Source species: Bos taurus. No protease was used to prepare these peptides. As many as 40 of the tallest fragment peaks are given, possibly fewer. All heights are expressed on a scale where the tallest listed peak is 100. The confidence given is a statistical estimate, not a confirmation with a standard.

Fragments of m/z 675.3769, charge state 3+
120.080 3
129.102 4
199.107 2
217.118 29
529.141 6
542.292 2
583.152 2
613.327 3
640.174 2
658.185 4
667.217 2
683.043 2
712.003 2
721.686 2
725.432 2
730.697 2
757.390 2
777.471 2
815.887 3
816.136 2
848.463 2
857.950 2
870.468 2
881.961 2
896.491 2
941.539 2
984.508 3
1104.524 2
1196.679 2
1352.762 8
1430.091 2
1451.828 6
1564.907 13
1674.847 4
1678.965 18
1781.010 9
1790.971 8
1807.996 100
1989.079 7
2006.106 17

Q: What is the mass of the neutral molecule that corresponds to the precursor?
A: Applying (m/z − 1.00728) × 3 yields 2023.109 Da.

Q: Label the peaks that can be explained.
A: 199.107 y2-H2O, 217.118 y2, 542.292 b11++, 613.327 b6, 757.390 b8, 870.468 b9, 941.539 y8, 984.508 b10, 1352.762 b13, 1451.828 b14, 1564.907 b15, 1678.965 b16, 1790.971 b17-NH3, 1807.996 b17

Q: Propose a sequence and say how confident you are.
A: {"KDAGQISGLNVLRVINEPT": "99%"}

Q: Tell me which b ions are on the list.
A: b6, b8, b9, b10, b11, b13, b14, b15, b16 and b17.